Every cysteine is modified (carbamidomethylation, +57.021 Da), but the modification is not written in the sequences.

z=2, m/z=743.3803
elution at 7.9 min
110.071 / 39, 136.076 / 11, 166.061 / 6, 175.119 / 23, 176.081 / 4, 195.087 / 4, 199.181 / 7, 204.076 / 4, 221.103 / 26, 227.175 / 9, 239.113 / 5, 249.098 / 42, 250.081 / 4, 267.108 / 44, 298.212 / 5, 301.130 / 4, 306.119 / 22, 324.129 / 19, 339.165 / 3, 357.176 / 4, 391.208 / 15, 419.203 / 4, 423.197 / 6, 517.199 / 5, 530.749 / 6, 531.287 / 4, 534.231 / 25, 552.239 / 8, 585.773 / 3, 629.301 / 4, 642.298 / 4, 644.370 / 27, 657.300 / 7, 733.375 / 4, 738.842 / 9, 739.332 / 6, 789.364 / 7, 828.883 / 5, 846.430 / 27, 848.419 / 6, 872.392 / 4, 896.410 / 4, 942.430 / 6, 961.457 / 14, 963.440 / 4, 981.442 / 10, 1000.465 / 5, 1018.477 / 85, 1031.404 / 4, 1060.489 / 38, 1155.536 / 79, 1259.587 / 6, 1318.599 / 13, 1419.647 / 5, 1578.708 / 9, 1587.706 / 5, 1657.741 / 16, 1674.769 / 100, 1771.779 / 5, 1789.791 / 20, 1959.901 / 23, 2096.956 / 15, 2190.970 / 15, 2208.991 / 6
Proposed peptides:
* LLAQPDDSEQTLR (highly likely)
PTMs: none; Calculated mass: 1484.7471 Da; Backbone bonds with an ion: 7 of 12; Neutral mass: 1484.746 Da; Residues whose order the peaks leave open: S8-L12
Assigned peaks:
y1: 175.119
a2: 199.181
b2: 227.175
b3: 298.212
y9++: 530.749
y10-H2O++: 585.773
y6: 733.375
y7: 848.419
y8: 963.440
y9: 1060.489
y11: 1259.587

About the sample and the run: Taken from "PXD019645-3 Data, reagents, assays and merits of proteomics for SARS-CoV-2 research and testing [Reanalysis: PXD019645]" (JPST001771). Sample details: material: cells. Enzymatic digestion was performed using trypsin. Instrument | Orbitrap Fusion Lumos.